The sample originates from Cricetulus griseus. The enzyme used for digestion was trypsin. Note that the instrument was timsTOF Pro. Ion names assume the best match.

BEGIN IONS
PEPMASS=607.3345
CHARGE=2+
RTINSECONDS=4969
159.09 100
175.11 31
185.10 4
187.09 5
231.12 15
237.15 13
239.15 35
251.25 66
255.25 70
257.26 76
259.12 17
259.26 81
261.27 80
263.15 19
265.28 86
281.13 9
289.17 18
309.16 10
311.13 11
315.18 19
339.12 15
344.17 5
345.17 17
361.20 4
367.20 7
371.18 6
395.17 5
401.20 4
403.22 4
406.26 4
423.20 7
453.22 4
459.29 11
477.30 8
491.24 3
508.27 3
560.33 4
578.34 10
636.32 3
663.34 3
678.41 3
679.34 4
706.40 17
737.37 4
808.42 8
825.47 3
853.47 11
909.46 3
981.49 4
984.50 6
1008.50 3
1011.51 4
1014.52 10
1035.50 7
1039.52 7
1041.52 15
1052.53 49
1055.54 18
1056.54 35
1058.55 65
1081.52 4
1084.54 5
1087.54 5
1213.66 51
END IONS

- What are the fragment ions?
  y2+ +WR = 361.20 | y3+ +F = 508.27 | y4+ +Q = 636.32 | y5+ +T = 737.37 | b1+ +[TMTpro]-T = 406.26 | b2+ +A = 477.30 | b3+ +T = 578.34 | b4+ +Q = 706.40 | b5+ +F = 853.47 | y2-NH3+ = 344.17 | y3-NH3+ = 491.24 | b2-H2O+ = 459.29 | b3-H2O+ = 560.33 | a4+ = 678.41 | a5+ = 825.47 | prec+ = 1213.66 | imm(W) = 159.09

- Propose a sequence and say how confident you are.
  [TMTpro]-TATQFWR (confidence 99%)

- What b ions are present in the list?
  b1, b2, b3, b4 and b5.

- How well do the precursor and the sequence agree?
  Referenced to the computed m/z of 607.3361, the error is -2.6 ppm.